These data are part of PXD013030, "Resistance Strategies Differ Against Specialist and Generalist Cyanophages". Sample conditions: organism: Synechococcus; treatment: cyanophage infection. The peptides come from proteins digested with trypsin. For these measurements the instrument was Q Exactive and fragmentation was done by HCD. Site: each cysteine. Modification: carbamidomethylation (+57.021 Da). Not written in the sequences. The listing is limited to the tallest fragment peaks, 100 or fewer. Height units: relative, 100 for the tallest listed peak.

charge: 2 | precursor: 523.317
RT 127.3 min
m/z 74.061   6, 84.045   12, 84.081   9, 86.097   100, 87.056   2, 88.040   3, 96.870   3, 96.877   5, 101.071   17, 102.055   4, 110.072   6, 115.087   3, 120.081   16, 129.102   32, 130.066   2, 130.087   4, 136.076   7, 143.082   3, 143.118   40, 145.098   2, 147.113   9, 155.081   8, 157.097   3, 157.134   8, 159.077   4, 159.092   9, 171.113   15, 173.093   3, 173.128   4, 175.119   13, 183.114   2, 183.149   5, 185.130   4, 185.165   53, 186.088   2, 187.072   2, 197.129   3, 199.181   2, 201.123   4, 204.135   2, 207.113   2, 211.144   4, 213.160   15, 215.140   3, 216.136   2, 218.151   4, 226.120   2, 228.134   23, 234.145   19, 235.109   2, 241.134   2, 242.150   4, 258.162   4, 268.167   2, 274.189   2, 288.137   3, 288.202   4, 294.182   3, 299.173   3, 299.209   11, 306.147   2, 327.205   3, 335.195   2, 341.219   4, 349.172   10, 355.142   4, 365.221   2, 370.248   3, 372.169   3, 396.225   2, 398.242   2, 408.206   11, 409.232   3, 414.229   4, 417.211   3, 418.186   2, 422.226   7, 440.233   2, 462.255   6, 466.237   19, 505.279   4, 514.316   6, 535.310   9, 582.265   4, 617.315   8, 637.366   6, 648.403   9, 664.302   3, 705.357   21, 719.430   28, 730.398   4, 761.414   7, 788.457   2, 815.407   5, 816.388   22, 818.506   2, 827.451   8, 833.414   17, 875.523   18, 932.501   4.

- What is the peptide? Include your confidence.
  GLGVAIISTSK
Assignment confidence: secure, 99%

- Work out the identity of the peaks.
  147.11 y1, 234.15 y2, 335.20 y3, 422.23 y4, 535.31 y5, 648.40 y6, 719.43 y7, 818.51 y8, 875.52 y9, 171.11 b2, 228.13 b3, 327.21 b4, 398.24 b5, 129.10 y1-H2O, 130.09 y1-NH3, 216.14 y2-H2O, 143.12 a2, 299.21 a4, 370.25 a5, 514.32 parent-H2O^2, 341.22 internal LGVA, 74.06 imm. T, 84.08 imm. K-NH3, 86.10 imm. L/I

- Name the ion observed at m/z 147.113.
  Peak m/z 147.113 -> y1: the last residue (K), charge 1+.

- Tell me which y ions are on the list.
  y1, y2, y3, y4, y5, y6, y7, y8 and y9.